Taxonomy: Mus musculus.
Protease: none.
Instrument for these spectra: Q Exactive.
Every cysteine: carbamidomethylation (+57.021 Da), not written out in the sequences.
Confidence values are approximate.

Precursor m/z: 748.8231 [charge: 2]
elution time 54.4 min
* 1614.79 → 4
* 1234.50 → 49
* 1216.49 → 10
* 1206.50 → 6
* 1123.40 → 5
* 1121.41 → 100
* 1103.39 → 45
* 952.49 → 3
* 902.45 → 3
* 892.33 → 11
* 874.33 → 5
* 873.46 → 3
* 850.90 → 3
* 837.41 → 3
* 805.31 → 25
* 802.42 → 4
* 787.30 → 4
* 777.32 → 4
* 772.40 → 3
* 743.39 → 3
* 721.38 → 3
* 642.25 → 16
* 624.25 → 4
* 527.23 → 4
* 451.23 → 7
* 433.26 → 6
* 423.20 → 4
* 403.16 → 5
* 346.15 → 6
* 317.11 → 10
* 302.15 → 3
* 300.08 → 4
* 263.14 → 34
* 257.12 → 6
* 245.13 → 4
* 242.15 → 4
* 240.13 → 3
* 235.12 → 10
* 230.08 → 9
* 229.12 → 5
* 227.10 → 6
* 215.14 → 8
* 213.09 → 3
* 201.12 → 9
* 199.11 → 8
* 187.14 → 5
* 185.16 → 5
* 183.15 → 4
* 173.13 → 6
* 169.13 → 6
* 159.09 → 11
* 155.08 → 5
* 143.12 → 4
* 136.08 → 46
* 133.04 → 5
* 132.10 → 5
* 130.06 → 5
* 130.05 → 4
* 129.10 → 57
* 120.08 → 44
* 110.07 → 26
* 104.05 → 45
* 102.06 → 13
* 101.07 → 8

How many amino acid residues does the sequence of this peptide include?
Residue count: 12.

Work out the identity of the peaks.
1121.41,b9
1234.50,b10
136.08,Imm-Y
1103.39,b9-H2O
104.05,Imm-M
263.14,y2
110.07,Imm-H
805.31,b6
642.25,b5
102.06,Imm-E
235.12,b2
1216.49,b10-H2O
317.11,internal-SND
230.08,internal-ND
201.12,internal-DL-CO
199.11,internal-PE-CO
346.15,b3-H2O
227.10,internal-PE
1206.50,a10
403.16,b6++
132.10,y1
229.12,internal-DL
874.33,b7-H2O
527.23,b4
245.13,y2-H2O
787.30,b6-H2O
624.25,b5-H2O

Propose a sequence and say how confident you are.
HPEYDYSNDLML
Conf.: 0.99

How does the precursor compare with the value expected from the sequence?
By calculation the m/z is 748.8217, which means an error of +1.8 ppm.